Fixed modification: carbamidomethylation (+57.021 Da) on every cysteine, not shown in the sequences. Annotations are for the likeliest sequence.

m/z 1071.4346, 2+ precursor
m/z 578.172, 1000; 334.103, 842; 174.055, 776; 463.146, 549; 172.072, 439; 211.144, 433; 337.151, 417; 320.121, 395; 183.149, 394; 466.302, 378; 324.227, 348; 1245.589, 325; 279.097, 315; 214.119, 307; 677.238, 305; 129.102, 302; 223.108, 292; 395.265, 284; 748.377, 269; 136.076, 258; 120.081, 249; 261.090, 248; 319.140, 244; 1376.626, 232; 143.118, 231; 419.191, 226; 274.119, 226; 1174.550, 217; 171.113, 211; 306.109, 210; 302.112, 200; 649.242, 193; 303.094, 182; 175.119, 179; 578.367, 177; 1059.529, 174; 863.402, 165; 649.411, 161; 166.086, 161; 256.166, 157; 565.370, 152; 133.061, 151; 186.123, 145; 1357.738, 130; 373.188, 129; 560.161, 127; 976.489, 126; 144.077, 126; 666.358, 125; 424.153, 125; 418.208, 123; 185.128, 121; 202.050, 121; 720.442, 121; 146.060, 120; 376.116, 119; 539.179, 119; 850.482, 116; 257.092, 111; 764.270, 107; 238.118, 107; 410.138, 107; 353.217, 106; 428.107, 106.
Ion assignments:
y1 +R: 175.119
y6: 748.377
y7 +D: 863.402
y8 +L: 976.489
b2 +YD: 279.097
b3 +M: 410.138
b4 +E: 539.179
y12-CH4SO: 1376.626
b2-H2O: 261.090
immonium Y: 136.076
Suggested sequence: YDMEYM[Oxidation]ADMLDNTNLMR (confidence 0.70); alternatively YDMEYMADM[Oxidation]LDNTNLMR (confidence 0.15)
Positional isomers that this scan does not fully resolve.
Measured neutral mass: 2140.855 Da

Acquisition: The study's record names Spodoptera frugiperda and Trichoplusia ni. The sample: strain: Sf21; material: cells; extract: tryptic peptides, high pH reversed-phase prefractionated; method: MaxQuant Andromeda peak list, HCD FTMS. The protease used was trypsin. Note that fragments of known charge are reported as if singly charged.